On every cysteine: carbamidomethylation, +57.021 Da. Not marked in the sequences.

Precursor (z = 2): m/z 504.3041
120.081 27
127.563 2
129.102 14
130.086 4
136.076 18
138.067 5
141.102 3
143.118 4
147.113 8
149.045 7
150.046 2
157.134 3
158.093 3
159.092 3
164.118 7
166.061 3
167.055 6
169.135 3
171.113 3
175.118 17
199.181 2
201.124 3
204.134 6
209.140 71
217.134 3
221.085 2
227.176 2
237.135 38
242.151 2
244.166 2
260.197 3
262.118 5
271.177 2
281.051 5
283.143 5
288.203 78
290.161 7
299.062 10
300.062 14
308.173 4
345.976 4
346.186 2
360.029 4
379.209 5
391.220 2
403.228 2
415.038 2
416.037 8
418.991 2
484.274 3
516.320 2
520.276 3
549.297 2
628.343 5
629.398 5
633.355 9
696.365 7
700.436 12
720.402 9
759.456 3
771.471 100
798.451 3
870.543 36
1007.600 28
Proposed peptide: HVAALLDIR
Estimated confidence: confident
PTMs: none
Elemental formula: C45H78N14O12
Error: +1.3 ppm
Explained intensity: 65%
Source protein: Exocyst complex component 3-like protein 2 (EXOC3L2, Q2M3D2)
Residues: 710-718
Protein's organism: Homo sapiens
Order taken from the database: none
Assigned peaks:
120.081 27 ?
127.563 2 ?
129.102 14 ?
130.086 4 ?
136.076 18 ?
138.067 5 ?
141.102 3 ?
143.118 4 internal-VA-28
147.113 8 ?
149.045 7 ?
150.046 2 ?
157.134 3 ?
158.093 3 y1-17
159.092 3 ?
164.118 7 ?
166.061 3 ?
167.055 6 ?
169.135 3 ?
171.113 3 internal-VA
175.118 17 y1
199.181 2 internal-LL-28
201.124 3 ?
204.134 6 ?
209.140 71 a2
217.134 3 ?
221.085 2 ?
227.176 2 internal-LL
237.135 38 b2
242.151 2 internal-VAA
244.166 2 ?
260.197 3 ?
262.118 5 ?
271.177 2 y2-17
281.051 5 ?
283.143 5 ?
288.203 78 y2
290.161 7 b3-18
299.062 10 ?
300.062 14 ?
308.173 4 b3
345.976 4 ?
346.186 2 ?
360.029 4 ?
379.209 5 b4
391.220 2 ?
403.228 2 y3
415.038 2 ?
416.037 8 ?
418.991 2 ?
484.274 3 ?
516.320 2 y4
520.276 3 ?
549.297 2 ?
628.343 5 ?
629.398 5 y5
633.355 9 ?
696.365 7 ?
700.436 12 y6
720.402 9 b7
759.456 3 ?
771.471 100 y7
798.451 3 ?
870.543 36 y8
1007.600 28 prec

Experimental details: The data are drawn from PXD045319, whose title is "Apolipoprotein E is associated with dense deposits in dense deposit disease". Sample: Homo sapiens. Sample details: material: laser-microdissected glomeruli (FFPE kidney biopsy). Proteins were proteolysed with trypsin.